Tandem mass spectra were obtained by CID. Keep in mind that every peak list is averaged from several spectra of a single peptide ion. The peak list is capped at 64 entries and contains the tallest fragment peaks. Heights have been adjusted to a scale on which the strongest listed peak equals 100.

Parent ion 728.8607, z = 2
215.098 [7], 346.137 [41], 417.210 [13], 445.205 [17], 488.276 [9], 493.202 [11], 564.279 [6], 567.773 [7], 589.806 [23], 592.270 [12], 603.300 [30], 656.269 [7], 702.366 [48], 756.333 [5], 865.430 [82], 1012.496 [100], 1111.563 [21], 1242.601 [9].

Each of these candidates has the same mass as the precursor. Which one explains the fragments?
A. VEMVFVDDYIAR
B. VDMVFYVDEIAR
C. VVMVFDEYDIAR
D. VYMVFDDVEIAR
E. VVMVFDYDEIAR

B. Counting the matched b and y ions gives 0 for A, 11 for B, 1 for C, 2 for D and 3 for E.

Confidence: 0.99
Peak identities: y4 at 488.276; y5 at 603.300; y6 at 702.366; y7 at 865.430; y8 at 1012.496; y9 at 1111.563; y10 at 1242.601; b2 at 215.098; b3 at 346.137; b4 at 445.205; b5 at 592.270; a4 at 417.210; a5 at 564.279; internal-DMVF at 493.202